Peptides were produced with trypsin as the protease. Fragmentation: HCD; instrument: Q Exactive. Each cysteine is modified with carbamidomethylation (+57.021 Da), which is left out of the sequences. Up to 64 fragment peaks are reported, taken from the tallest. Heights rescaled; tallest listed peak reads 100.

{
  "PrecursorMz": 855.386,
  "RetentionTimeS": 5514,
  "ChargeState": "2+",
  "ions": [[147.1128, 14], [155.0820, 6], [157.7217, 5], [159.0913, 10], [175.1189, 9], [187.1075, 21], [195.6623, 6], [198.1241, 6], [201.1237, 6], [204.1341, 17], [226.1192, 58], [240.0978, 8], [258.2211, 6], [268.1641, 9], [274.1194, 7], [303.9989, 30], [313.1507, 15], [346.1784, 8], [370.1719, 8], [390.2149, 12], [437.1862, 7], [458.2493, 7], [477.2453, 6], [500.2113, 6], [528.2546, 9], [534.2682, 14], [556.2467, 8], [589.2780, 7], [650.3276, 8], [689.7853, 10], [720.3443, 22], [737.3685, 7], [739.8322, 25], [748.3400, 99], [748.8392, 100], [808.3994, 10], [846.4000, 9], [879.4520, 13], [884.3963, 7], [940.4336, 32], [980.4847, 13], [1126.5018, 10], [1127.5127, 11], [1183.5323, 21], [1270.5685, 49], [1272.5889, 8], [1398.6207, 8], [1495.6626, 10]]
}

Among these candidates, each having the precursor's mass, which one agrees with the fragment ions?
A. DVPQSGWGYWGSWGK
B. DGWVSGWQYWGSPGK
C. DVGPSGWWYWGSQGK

A (DVPQSGWGYWGSWGK).

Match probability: 99%
Explained peaks: {"y1": 147.11, "immonium W": 159.09, "a2": 187.11, "int PQ-CO": 198.12, "y2": 204.13, "int PQ": 226.12, "int SW": 274.12, "int PQS": 313.15, "int PQSG": 370.17, "y3": 390.21, "y4": 477.25, "y5": 534.27, "y6": 720.34, "y13-NH3++": 739.83, "y13++": 748.34, "y13++ isotope": 748.84, "y8": 940.43, "y9": 1126.50, "y9 isotope": 1127.51, "y10": 1183.53, "y11": 1270.57, "y12": 1398.62, "y13": 1495.66}